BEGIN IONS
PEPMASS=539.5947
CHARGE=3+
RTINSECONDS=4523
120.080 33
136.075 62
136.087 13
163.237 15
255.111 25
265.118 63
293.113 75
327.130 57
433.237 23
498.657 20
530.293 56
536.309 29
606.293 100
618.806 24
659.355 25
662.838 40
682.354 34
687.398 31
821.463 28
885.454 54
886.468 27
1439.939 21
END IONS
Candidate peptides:
- YELPNDPETFVHR (0.90)
Mods: none
Formula: C73H105N19O23
Theoretical neutral mass: 1615.7631 Da
Precursor mass error: -0.5 ppm
Explained intensity: 59%
Bonds covered: 4 of 12
Peptide ends: one end was not made by the enzyme
Fragment matches:
  120.080 F immonium
  136.075 Y immonium
  265.118 a2
  293.113 b2
  327.130 PND internal
  606.293 y10++
  659.355 y5
  662.838 y11++
  885.454 y7

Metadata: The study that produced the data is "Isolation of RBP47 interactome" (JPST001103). Organism: Arabidopsis thaliana. The sample: material: leaf; extract: anti-GFP immunoprecipitate, on-bead tryptic digest. The protease used was trypsin. Instrument used: LTQ Orbitrap.